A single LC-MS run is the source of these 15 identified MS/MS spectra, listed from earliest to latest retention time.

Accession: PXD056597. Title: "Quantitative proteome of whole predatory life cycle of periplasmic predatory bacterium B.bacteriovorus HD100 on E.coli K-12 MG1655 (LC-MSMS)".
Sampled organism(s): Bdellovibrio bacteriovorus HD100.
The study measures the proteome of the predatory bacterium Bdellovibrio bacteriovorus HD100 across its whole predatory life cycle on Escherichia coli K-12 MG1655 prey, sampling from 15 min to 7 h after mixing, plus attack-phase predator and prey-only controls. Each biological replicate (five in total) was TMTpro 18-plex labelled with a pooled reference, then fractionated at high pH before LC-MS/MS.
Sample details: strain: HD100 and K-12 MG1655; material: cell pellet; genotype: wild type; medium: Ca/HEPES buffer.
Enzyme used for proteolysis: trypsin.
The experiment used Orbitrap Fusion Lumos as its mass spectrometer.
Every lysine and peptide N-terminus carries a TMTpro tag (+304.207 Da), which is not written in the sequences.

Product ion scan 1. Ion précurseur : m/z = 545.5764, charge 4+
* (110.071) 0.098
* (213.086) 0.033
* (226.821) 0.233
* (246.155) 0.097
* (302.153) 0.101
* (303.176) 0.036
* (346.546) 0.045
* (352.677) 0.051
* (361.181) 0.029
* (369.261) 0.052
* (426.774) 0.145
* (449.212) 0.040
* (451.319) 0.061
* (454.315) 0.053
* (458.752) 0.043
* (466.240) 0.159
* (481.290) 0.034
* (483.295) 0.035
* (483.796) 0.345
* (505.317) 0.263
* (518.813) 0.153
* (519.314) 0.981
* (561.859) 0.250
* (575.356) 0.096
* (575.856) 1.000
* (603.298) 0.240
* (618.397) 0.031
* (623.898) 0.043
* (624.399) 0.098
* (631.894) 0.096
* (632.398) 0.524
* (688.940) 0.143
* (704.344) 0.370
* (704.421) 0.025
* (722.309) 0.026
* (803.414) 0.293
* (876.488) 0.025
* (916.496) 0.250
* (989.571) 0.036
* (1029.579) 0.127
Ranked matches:
1) KDNAIILVTHYQR (confidence 99%)
Molecular formula: C86[13C]14H165N23[15N]4O26 | Error: -0.2 ppm | Organism: Bdellovibrio bacteriovorus
Labelled peaks: 110.071 is imm(H) | 302.153 is y4++ | 303.176 is y2 | 352.677 is y5++ | 369.261 is b1++ | 426.774 is b2++ | 449.212 is y3-NH3 | 458.752 is y7++ | 466.240 is y3 | 483.796 is b3++ | 519.314 is b4++ | 575.856 is b5++ | 603.298 is y4 | 632.398 is b6++ | 688.940 is b7++ | 704.344 is y5 | 803.414 is y6 | 916.496 is y7 | 1029.579 is y8

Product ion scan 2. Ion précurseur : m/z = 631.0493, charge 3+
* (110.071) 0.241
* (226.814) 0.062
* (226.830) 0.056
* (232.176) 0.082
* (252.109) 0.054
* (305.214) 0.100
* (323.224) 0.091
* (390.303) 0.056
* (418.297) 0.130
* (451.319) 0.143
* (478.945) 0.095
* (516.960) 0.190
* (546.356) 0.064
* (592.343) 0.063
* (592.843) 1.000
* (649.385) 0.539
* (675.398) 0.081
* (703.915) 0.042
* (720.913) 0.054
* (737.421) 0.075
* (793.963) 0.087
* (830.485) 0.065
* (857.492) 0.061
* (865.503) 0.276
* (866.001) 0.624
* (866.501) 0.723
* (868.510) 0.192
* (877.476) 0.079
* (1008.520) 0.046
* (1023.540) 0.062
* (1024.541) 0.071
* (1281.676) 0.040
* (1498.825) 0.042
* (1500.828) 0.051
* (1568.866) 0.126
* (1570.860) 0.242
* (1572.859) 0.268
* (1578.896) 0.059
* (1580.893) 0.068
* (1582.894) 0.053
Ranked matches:
1) LQEMAMKK (confidence 90%)
Molecular formula: C65[13C]21H150N14[15N]6O21S2 | Error: +0.4 ppm | Organism: Bdellovibrio bacteriovorus
Labelled peaks: 305.214 is intact tag | 390.303 is a1 | 418.297 is b1 | 451.319 is y1 | 546.356 is b2 | 675.398 is b3 | 720.913 is b7++ | 737.421 is y7++ | 877.476 is b5 | 1008.520 is b6

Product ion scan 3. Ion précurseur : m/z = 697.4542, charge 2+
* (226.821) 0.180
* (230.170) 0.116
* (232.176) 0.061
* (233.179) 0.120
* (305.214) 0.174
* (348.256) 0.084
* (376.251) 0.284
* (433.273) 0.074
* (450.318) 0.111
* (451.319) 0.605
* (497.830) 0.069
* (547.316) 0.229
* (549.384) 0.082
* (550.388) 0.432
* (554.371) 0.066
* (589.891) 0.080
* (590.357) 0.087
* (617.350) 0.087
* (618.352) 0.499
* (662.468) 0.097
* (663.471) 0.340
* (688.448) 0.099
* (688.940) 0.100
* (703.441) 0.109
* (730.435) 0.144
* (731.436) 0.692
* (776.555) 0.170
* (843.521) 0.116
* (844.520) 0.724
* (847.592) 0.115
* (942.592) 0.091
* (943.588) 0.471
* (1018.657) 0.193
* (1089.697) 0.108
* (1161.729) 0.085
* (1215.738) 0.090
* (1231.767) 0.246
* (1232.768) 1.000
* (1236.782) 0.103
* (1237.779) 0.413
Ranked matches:
1) AGNALLVK (confidence 99%)
Molecular formula: C51[13C]14H114N12[15N]4O16 | Error: -0.8 ppm | Organism: Bdellovibrio bacteriovorus
Labelled peaks: 305.214 is intact tag | 348.256 is a1 | 376.251 is b1 | 433.273 is b2 | 451.319 is y1 | 547.316 is b3 | 550.388 is y2 | 590.357 is a4 | 618.352 is b4 | 663.471 is y3 | 688.448 is precursor-H2O++ | 688.940 is precursor-NH3++ | 703.441 is a5 | 731.436 is b5 | 776.555 is y4 | 844.520 is b6 | 847.592 is y5 | 943.588 is b7 | 1018.657 is y7

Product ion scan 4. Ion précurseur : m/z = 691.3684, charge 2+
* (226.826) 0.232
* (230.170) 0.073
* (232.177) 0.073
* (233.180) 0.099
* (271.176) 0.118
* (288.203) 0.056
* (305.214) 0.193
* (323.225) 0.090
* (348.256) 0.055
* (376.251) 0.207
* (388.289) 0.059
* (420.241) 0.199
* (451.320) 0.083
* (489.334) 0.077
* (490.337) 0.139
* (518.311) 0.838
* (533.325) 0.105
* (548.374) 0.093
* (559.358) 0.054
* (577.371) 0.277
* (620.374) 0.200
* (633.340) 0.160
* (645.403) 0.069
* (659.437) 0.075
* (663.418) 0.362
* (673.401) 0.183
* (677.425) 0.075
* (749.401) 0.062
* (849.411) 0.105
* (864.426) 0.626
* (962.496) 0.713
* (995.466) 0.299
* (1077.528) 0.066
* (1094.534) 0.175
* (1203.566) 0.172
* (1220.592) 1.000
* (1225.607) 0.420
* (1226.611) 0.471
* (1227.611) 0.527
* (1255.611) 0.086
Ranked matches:
1) DLSEDMVIR (confidence 99%)
Molecular formula: C52[13C]7H101N13[15N]2O20S | Error: -1.5 ppm | Organism: Bdellovibrio bacteriovorus
Labelled peaks: 271.176 is y2-NH3 | 288.203 is y2 | 305.214 is intact tag | 420.241 is b1 | 518.311 is y4 | 533.325 is b2 | 633.340 is y5 | 749.401 is b4 | 849.411 is y7 | 864.426 is b5 | 962.496 is y8 | 995.466 is b6 | 1094.534 is b7

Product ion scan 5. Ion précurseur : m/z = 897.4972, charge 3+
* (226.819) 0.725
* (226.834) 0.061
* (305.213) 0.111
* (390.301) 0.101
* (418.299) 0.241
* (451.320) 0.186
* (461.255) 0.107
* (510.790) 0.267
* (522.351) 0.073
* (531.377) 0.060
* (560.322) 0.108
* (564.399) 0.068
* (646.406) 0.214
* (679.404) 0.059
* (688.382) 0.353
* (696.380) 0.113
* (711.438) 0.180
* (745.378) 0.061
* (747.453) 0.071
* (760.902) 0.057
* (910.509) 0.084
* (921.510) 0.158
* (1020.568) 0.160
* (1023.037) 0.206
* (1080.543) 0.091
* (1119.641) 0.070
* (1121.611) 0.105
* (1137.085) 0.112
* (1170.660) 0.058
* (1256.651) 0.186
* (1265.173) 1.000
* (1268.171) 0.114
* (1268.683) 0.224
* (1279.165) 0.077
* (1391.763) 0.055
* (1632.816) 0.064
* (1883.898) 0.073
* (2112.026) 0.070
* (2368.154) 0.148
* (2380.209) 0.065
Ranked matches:
1) ILDTYFIEGGRPANQPYK (confidence 99%)
Molecular formula: C112[13C]14H194N26[15N]4O34 | Error: -1.0 ppm | Organism: Bdellovibrio bacteriovorus
Labelled peaks: 305.213 is intact tag | 390.301 is a1 | 418.299 is b1 | 451.320 is y1 | 531.377 is b2 | 646.406 is b3 | 696.380 is y10++ | 711.438 is y3 | 747.453 is b4 | 760.902 is y11++ | 910.509 is b5 | 1023.037 is y15++ | 1080.543 is y16++ | 1121.611 is y7 | 1137.085 is y17++ | 1170.660 is b7 | 1391.763 is y10

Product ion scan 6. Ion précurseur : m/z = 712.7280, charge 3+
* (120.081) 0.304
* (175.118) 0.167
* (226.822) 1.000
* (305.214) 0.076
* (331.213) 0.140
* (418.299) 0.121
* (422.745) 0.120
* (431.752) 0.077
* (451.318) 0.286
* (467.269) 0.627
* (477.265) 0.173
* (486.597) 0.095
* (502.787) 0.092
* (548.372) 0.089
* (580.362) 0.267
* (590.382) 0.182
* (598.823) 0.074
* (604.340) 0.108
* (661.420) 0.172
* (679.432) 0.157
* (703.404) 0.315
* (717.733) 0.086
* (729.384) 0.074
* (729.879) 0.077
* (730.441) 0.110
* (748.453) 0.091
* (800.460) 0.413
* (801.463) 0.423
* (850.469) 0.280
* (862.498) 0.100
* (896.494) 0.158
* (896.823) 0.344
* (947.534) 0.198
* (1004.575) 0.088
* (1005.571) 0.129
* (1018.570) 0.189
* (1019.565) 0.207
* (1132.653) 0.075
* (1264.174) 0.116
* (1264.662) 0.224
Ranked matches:
1) VGGQGFFQANFVEK (confidence 90%)
Molecular formula: C87[13C]14H152N20[15N]4O26 | Error: -1.8 ppm | Organism: Bdellovibrio bacteriovorus
Labelled peaks: 120.081 is imm(F) | 305.214 is intact tag | 331.213 is y3-H2O++ | 451.318 is y1 | 580.362 is y2 | 661.420 is y3-H2O | 679.432 is y3 | 703.404 is b5 | 850.469 is b6
Likely interfering peptide: LTAASNAAIAFPVTTVAGR, charge 3, m/z 712.41; its peaks: 175.118 is y1 | 590.382 is b3 | 604.340 is y6 | 748.453 is b5 | 800.460 is y8 | 862.498 is b6 | 947.534 is y9 | 1018.570 is y10

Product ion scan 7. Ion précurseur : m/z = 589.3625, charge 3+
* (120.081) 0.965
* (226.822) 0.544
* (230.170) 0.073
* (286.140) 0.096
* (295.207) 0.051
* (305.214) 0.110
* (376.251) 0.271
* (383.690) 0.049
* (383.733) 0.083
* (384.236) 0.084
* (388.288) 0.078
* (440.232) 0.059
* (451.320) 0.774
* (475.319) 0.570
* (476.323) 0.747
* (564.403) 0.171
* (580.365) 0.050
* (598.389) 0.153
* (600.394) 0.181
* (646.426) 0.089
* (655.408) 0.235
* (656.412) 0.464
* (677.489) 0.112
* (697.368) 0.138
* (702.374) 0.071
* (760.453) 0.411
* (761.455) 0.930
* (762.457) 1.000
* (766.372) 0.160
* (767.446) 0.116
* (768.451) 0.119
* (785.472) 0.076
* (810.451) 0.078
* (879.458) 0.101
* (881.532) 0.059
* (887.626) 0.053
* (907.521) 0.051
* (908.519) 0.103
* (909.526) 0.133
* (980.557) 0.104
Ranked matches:
1) EM(ox)ANLPILLK (confidence 90%)
Molecular formula: C68[13C]14H142N14[15N]4O21S | Error: -0.7 ppm | Organism: Bdellovibrio bacteriovorus
Labelled peaks: 305.214 is intact tag | 451.320 is y1 | 564.403 is y2 | 677.489 is y3 | 702.374 is b4-CH4SO | 766.372 is b4 | 879.458 is b5 | 887.626 is y5

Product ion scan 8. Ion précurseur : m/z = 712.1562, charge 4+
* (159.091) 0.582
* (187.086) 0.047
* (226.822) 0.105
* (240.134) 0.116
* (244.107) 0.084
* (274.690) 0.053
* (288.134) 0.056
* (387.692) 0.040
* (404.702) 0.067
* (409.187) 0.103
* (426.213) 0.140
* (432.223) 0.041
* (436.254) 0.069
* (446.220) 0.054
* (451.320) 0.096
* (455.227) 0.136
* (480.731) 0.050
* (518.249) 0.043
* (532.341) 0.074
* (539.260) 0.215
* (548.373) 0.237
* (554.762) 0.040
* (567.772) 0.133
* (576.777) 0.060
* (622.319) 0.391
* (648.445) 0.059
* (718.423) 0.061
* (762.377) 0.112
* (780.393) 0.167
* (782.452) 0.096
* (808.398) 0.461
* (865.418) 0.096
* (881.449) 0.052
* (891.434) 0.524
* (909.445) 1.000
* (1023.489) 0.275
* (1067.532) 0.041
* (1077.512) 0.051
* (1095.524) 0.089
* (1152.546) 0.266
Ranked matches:
1) NLLNEDKQWSLSNFPK (confidence 90%)
Molecular formula: C111[13C]21H208N26[15N]6O36 | Error: +0.0 ppm | Organism: Bdellovibrio bacteriovorus
Labelled peaks: 159.091 is imm(W) | 274.690 is y2++ | 451.320 is y1 | 532.341 is b2 | 548.373 is y2 | 718.423 is b7++ | 782.452 is b8++

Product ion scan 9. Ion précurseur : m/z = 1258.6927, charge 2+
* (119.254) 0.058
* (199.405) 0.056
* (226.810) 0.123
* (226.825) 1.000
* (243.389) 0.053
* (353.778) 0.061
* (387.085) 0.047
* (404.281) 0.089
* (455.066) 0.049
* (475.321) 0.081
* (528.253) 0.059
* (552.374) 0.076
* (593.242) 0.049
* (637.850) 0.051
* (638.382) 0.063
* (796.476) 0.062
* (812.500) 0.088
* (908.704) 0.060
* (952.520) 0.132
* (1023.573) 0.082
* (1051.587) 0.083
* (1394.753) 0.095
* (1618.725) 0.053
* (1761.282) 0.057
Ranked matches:
1) VAYWQVAPQQNFDLTK (confidence 90%)
Molecular formula: C105[13C]14H180N24[15N]4O31 | Error: -0.5 ppm | Organism: Bdellovibrio bacteriovorus
Labelled peaks: 404.281 is b1 | 475.321 is b2 | 552.374 is y2 | 638.382 is b3 | 952.520 is b5 | 1023.573 is y6-H2O | 1051.587 is b6 | 1394.753 is y9

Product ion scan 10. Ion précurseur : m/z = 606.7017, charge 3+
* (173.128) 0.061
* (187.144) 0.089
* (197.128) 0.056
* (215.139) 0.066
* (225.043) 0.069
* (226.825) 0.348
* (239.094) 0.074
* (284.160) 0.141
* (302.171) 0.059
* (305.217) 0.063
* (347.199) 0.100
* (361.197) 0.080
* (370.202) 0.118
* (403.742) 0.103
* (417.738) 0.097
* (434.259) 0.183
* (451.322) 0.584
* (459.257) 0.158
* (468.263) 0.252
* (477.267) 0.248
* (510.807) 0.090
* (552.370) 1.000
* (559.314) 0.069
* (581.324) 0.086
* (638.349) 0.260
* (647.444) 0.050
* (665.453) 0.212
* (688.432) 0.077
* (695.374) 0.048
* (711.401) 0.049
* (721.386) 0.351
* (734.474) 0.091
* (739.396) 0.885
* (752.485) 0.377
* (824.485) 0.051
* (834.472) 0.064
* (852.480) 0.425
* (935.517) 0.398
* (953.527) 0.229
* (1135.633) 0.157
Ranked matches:
1) EFGTLTLSLTK (confidence 99%)
Molecular formula: C71[13C]14H142N14[15N]4O24 | Error: +2.0 ppm | Organism: Bdellovibrio bacteriovorus
Labelled peaks: 187.144 is int(TL-CO) | 197.128 is int(TL-H2O) | 215.139 is int(TL) | 284.160 is int(TLS-H2O) | 302.171 is int(TLS) | 305.217 is intact tag | 434.259 is b1 | 451.322 is y1 | 552.370 is y2 | 581.324 is b2 | 638.349 is b3 | 647.444 is y3-H2O | 665.453 is y3 | 711.401 is a4 | 721.386 is b4-H2O | 734.474 is y4-H2O | 739.396 is b4 | 752.485 is y4 | 824.485 is a5 | 834.472 is b5-H2O | 852.480 is b5 | 935.517 is b6-H2O | 953.527 is b6 | 1135.633 is b8-H2O

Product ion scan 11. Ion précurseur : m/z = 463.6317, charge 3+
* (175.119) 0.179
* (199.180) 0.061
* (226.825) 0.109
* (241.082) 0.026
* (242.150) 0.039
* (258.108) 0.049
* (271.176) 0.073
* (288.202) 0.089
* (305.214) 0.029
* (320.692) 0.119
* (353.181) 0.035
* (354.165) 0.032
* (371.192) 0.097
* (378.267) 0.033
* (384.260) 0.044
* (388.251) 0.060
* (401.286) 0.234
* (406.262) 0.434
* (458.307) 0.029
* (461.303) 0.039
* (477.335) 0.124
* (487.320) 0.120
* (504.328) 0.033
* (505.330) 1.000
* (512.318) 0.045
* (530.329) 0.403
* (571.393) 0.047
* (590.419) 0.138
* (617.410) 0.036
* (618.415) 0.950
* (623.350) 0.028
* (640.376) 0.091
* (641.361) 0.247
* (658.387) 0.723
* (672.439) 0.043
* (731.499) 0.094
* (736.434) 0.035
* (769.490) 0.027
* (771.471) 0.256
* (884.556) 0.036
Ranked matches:
1) TVLIQELIR (confidence 99%)
Molecular formula: C57[13C]7H114N14[15N]2O17 | Error: +0.7 ppm | Organism: Bdellovibrio bacteriovorus
Labelled peaks: 175.119 is y1 | 242.150 is int(IQ) | 258.108 is int(QE) | 271.176 is y2-NH3 | 288.202 is y2 | 305.214 is intact tag | 320.692 is y5-H2O++ | 353.181 is int(IQE-H2O) | 371.192 is int(IQE) | 378.267 is a1 | 384.260 is y3-NH3 | 401.286 is y3 | 406.262 is b1 | 477.335 is a2 | 487.320 is b2-H2O | 505.330 is b2 | 512.318 is y4-H2O | 530.329 is y4 | 590.419 is a3 | 618.415 is b3 | 640.376 is y5-H2O | 641.361 is y5-NH3 | 658.387 is y5 | 731.499 is b4 | 771.471 is y6 | 884.556 is y7

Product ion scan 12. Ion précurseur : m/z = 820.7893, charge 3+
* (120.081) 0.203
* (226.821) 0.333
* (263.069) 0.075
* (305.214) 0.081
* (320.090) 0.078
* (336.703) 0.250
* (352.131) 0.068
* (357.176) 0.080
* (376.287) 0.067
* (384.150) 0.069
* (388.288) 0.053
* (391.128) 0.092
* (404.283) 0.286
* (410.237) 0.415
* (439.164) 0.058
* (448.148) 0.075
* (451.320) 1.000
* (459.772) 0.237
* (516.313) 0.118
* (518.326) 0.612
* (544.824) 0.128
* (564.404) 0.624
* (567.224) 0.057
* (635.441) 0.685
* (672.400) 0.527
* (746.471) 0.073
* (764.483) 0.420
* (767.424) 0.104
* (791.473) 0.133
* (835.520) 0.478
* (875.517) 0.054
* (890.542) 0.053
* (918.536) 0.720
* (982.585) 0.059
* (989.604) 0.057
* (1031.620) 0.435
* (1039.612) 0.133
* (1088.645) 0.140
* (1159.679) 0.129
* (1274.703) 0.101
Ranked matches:
1) VNPGFVLGADM(ox)GFAEAIK (confidence 99%)
Molecular formula: C100[13C]14H180N22[15N]4O31S | Error: +3.3 ppm | Organism: Bdellovibrio bacteriovorus
Labelled peaks: 120.081 is imm(F) | 263.069 is int(DM(ox)) | 305.214 is intact tag | 320.090 is int(DM(ox)G) | 352.131 is int(M(ox)GF) | 357.176 is int(LGAD) | 376.287 is a1 | 391.128 is int(GADM(ox)) | 404.283 is b1 | 451.320 is y1 | 518.326 is b2 | 564.404 is y2 | 635.441 is y3 | 672.400 is b4 | 746.471 is y4-H2O | 764.483 is y4 | 835.520 is y5 | 890.542 is a6 | 918.536 is b6 | 982.585 is y6 | 1031.620 is b7 | 1039.612 is y7 | 1088.645 is b8 | 1159.679 is b9 | 1274.703 is b10

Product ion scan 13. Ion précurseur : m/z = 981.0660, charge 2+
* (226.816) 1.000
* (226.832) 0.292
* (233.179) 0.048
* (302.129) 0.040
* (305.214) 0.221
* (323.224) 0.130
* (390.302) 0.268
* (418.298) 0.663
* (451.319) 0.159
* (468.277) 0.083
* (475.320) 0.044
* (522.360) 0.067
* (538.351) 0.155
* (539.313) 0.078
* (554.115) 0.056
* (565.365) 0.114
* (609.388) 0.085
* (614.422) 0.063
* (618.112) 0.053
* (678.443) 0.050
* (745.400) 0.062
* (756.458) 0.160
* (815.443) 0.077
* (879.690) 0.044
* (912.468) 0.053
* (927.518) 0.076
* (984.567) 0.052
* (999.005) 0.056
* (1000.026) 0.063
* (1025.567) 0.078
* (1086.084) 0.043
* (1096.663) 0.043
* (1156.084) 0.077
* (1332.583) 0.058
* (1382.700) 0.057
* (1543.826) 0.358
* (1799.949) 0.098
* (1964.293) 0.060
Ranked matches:
1) IPVTFDEVFASK (confidence 99%)
Molecular formula: C80[13C]14H147N15[15N]4O25 | Error: +0.4 ppm | Organism: Bdellovibrio bacteriovorus
Labelled peaks: 305.214 is intact tag | 390.302 is a1 | 418.298 is b1 | 451.319 is y1 | 538.351 is y2 | 609.388 is y3 | 614.422 is b3 | 756.458 is y4 | 984.567 is y6 | 1543.826 is y11

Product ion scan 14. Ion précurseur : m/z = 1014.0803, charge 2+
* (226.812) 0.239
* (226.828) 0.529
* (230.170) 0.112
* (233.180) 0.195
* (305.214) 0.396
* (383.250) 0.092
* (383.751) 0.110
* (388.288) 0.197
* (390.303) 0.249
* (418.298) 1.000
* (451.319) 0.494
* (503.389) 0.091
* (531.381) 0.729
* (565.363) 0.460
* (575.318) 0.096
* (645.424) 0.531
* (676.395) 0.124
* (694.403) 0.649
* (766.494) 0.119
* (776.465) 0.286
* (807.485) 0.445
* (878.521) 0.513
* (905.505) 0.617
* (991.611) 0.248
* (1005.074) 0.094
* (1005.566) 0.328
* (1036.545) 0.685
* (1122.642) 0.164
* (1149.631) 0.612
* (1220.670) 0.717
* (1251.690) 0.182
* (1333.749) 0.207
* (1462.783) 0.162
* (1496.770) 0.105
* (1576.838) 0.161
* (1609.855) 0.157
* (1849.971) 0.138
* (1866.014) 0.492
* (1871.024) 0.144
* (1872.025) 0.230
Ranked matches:
1) LLNMEMLAIENK (confidence 99%)
Molecular formula: C77[13C]14H157N17[15N]4O25S2 | Error: +0.4 ppm | Organism: Bdellovibrio bacteriovorus
Labelled peaks: 305.214 is intact tag | 390.303 is a1 | 418.298 is b1 | 451.319 is y1 | 503.389 is a2 | 531.381 is b2 | 565.363 is y2 | 645.424 is b3 | 676.395 is y3-H2O | 694.403 is y3 | 776.465 is b4 | 807.485 is y4 | 878.521 is y5 | 905.505 is b5 | 991.611 is y6 | 1005.074 is precursor-H2O++ | 1005.566 is precursor-NH3++ | 1036.545 is b6 | 1122.642 is y7 | 1149.631 is b7 | 1220.670 is b8 | 1251.690 is y8 | 1333.749 is b9 | 1462.783 is b10 | 1496.770 is y10 | 1576.838 is b11 | 1609.855 is y11

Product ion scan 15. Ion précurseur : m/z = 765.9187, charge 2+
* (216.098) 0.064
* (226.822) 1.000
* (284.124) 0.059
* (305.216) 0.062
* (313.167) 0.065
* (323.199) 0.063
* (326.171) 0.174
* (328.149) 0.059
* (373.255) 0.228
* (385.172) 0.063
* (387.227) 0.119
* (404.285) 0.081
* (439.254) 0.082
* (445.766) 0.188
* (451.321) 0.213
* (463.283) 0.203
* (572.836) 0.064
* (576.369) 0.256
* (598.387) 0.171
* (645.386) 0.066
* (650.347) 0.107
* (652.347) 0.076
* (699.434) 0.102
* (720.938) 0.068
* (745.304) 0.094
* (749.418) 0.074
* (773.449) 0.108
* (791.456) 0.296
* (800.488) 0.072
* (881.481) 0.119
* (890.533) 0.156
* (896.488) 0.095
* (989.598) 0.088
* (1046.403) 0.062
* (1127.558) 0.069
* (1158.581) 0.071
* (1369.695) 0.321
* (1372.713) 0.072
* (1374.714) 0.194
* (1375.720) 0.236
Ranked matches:
1) VMDVFFDVVR (confidence 90%)
Molecular formula: C65[13C]7H112N14[15N]2O18S | Error: -0.5 ppm | Organism: Bdellovibrio bacteriovorus
Labelled peaks: 305.216 is intact tag | 373.255 is y3 | 404.285 is b1 | 650.347 is b3 | 749.418 is b4 | 881.481 is y7 | 896.488 is b5 | 1127.558 is y9 | 1158.581 is b7
Likely interfering peptide: SAISQVVTAETLLPIDLGM(ox)TTFK, charge 4, m/z 765.68; its peaks: 451.321 is y1 | 463.283 is b2 | 576.369 is b3 | 598.387 is y2 | 699.434 is y3 | 791.456 is b5 | 800.488 is y4 | 989.598 is b7